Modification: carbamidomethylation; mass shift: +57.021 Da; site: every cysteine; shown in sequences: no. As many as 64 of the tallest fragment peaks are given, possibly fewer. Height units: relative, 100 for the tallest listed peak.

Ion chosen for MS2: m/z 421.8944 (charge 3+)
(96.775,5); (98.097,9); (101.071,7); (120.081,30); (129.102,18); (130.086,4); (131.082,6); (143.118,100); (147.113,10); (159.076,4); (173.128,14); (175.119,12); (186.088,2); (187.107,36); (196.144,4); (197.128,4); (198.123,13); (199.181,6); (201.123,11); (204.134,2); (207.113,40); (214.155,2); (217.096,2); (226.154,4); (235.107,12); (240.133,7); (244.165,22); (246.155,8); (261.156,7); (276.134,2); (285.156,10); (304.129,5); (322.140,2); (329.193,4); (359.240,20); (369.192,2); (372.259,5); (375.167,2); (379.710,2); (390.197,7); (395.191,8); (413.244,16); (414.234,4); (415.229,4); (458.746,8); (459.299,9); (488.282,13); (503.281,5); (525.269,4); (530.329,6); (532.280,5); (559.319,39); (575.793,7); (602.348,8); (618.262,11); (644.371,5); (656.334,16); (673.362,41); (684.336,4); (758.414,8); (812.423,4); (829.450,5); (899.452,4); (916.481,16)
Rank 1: ISFSANNASKPK
Estimated confidence: confident
Other contenders: none in contention
Modifications: none
Molecular formula: C55H90N16O18
Calculated monoisotopic mass: 1262.6619 Da
Precursor error: -0.4 ppm
Explained intensity: 28%
Neutral mass: 1262.661 Da
Order not fixed by the main ion series: A8-S9
Assignments:
mz,ion
120.081,imm(F)
129.102,y1-H2O+
130.086,y1-NH3+
147.113,y1+
173.128,a2+
201.123,b2+
226.154,y2-H2O+
244.165,y2+
304.129,int SFS-H2O
322.140,int SFS
372.259,y3+
379.710,y7++
415.229,y8++
458.746,y9++
530.329,y5+
532.280,y10++
575.793,y11++
644.371,y6+
758.414,y7+
812.423,y8-NH3+
829.450,y8+
899.452,y9-NH3+
916.481,y9+

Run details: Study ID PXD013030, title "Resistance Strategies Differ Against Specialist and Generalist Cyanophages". Conditions of this sample: organism: Synechococcus; treatment: cyanophage infection. Cleavage enzyme: trypsin. The instrument was Q Exactive, and the fragmentation method was HCD.